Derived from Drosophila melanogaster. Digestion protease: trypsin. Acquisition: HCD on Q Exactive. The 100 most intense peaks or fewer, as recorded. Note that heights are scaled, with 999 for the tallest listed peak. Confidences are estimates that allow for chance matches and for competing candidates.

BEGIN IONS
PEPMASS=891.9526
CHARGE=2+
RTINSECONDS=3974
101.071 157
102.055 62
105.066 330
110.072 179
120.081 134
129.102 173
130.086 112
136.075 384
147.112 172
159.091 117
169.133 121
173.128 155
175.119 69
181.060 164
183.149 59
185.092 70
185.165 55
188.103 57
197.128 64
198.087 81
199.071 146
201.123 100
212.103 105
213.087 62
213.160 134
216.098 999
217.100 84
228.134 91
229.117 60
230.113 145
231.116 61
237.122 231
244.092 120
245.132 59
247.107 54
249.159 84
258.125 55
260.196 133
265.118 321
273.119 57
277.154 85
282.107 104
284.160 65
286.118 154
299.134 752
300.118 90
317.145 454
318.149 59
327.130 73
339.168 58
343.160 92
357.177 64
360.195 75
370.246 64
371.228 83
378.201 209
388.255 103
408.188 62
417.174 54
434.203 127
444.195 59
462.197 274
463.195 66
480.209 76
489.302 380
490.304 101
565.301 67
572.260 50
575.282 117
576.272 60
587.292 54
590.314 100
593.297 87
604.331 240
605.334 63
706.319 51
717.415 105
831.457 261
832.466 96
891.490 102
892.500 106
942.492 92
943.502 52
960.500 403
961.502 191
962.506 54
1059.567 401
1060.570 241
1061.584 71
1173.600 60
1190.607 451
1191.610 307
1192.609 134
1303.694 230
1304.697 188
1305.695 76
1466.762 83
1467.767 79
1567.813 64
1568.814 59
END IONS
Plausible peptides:
1) SQTYLMVENLDTQLK, probability 0.99
PTMs: none | Explained intensity: 78% | Bonds covered: 13 of 14 | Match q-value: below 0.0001 | Species: Drosophila melanogaster | Order taken from the database: S1-Q2
Ion assignments: 101.071 (Q immonium) | 102.055 (E immonium) | 129.102 (y1-H2O) | 130.086 (y1-NH3) | 136.075 (Y immonium) | 147.112 (y1) | 188.103 (a2) | 198.087 (b2-H2O) | 199.071 (b2-NH3) | 201.123 (int. VE-CO) | 212.103 (int. QT-H2O) | 216.098 (b2) | 217.100 (b2 isotope) | 228.134 (int. NL) | 229.117 (int. VE) | 230.113 (int. QT) | 231.116 (int. MV) | 237.122 (int. TY-CO) | 244.092 (int. EN) | 245.132 (int. LM) | 247.107 (int. TY-H2O) | 249.159 (int. YL-CO) | 260.196 (y2) | 265.118 (int. TY) | 277.154 (int. YL) | 299.134 (b3-H2O) | 300.118 (b3-NH3) | 317.145 (b3) | 318.149 (b3 isotope) | 339.168 (int. ENL-H2O) | 343.160 (int. VEN) | 357.177 (int. ENL) | 370.246 (y3-H2O) | 371.228 (y3-NH3) | 378.201 (int. TYL) | 388.255 (y3) | 462.197 (b4-H2O) | 480.209 (b4) | 489.302 (y4) | 490.304 (y4 isotope) | 565.301 (a5) | 575.282 (b5-H2O) | 576.272 (b5-NH3) | 593.297 (b5) | 604.331 (y5) | 605.334 (y5 isotope) | 706.319 (b6-H2O) | 717.415 (y6) | 831.457 (y7) | 832.466 (y7 isotope) | 942.492 (y8-H2O) | 943.502 (y8-H2O isotope) | 960.500 (y8) | 961.502 (y8 isotope) | 962.506 (y8 2nd isotope) | 1059.567 (y9) | 1060.570 (y9 isotope) | 1190.607 (y10) | 1191.610 (y10 isotope) | 1192.609 (y10 2nd isotope) | 1303.694 (y11) | 1304.697 (y11 isotope) | 1305.695 (y11 2nd isotope) | 1466.762 (y12) | 1467.767 (y12 isotope) | 1567.813 (y13) | 1568.814 (y13 isotope)